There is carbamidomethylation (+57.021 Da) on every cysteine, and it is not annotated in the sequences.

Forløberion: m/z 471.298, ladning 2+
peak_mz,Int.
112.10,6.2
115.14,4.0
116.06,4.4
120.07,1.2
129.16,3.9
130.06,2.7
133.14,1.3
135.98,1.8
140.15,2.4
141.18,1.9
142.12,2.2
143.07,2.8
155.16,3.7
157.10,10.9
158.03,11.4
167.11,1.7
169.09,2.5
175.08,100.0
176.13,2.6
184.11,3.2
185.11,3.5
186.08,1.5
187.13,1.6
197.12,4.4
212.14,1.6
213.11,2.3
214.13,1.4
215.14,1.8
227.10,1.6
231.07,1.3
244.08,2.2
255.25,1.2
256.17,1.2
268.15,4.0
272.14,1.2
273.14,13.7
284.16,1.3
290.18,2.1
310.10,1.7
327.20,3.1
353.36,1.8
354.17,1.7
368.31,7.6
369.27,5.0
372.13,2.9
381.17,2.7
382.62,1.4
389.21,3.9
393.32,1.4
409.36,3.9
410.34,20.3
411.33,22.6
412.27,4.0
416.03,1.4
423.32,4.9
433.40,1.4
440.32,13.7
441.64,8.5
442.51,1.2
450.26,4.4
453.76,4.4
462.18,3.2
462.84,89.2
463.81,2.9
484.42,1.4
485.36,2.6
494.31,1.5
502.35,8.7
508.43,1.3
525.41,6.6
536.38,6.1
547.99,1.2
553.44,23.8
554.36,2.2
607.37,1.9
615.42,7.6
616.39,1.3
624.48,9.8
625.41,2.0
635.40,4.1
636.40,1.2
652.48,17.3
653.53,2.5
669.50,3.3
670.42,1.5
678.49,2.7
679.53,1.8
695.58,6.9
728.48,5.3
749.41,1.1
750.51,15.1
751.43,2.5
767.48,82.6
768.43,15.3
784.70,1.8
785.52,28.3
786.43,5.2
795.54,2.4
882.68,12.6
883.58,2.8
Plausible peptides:
1. RGLILVDR (0.99)
Modifications: none
Elemental formula: C41H76N14O11
Cleavages seen: 7 of 7
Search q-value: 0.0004
Assignments:
a1 129.16
y1-18 157.10
y1-17 158.03
y1 175.08
b2-17 197.12
y2-17 273.14
y2 290.18
b3 327.20
y3 389.21
b4-17 423.32
b4 440.32
y4-17 485.36
y4 502.35
a5 525.41
b5-17 536.38
b5 553.44
b5+i 554.36
y5 615.42
y5+i 616.39
a6 624.48
b6-17 635.40
b6-17+i 636.40
b6 652.48
b6+i 653.53
y6 728.48
b7-17 750.51
b7-17+i 751.43
b7 767.48
b7+i 768.43
y7 785.52
y7+i 786.43

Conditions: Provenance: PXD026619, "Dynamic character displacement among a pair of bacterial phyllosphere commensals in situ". Species in the dataset: Rhizobium sp. Leaf68 and Sphingomonas sp. Leaf257. Protein digestion was performed with trypsin. Mass spectrometer Orbitrap Fusion, fragmentation HCD. MS2 resolution: low (0.5 m/z tolerance).